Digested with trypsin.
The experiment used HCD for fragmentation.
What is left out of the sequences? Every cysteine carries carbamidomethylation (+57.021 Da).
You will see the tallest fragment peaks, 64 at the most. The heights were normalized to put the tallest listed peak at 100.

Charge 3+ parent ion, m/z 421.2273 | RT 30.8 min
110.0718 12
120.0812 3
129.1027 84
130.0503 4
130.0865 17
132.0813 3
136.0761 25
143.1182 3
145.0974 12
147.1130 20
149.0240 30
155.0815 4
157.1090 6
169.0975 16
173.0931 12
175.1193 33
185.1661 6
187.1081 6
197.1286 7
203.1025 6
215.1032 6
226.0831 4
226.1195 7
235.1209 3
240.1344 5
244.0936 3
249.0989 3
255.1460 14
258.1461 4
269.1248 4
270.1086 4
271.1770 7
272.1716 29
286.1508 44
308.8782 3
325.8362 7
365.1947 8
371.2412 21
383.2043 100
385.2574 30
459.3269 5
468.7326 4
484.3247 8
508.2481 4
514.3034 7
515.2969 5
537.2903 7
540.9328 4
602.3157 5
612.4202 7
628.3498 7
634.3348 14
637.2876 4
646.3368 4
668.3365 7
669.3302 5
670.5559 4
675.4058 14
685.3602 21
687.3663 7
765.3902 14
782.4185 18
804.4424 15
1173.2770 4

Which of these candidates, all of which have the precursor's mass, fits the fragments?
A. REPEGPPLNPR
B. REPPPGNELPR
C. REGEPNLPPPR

B
Match counts for b and y ions: 4 for A, 10 for B and 3 for C.

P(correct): 99%
Peak labels:
383.2043	b3
286.1508	b2
175.1193	y1
385.2574	y3
272.1716	y2
685.3602	y6
782.4185	y7
255.1460	y2-NH3
765.3902	y7-NH3
634.3348	b6
365.1947	b3-H2O
628.3498	y5
514.3034	y4
668.3365	y6-NH3
157.1090	y1-H2O
155.0815	internal-PG
226.0831	internal-NE-H2O
269.1248	b2-NH3
244.0936	internal-NE